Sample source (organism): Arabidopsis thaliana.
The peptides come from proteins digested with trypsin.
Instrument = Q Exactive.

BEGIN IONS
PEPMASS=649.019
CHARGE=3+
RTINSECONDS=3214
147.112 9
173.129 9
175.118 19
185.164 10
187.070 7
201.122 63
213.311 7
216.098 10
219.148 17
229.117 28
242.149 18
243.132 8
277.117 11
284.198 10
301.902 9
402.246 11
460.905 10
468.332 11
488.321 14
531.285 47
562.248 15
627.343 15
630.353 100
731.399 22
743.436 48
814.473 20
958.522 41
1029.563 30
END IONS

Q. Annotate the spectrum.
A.
* 175.118 = y1
* 187.070 = int. EG
* 201.122 = a2
* 216.098 = int. AGS
* 229.117 = b2
* 242.149 = int. LQ
* 277.117 = int. FE
* 402.246 = y3
* 531.285 = y4
* 562.248 = b5
* 627.343 = y12-NH3++
* 630.353 = y5
* 743.436 = y6
* 814.473 = y7
* 958.522 = y9
* 1029.563 = y10

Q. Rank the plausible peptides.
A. DLFEGILQAGSAIVENLR
P(correct): 99%

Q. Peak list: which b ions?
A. b2 and b5.

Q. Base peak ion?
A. It is y5 at m/z 630.353: the last 5 residues (VENLR), charge 1+.

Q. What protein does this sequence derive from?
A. Acetyl-CoA carboxylase 2 (ACC2, F4I1L3), residues 2070 to 2087; number of other genes with the same peptide: 4.

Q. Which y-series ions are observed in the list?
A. y1, y3, y4, y5, y6, y7, y9 and y10.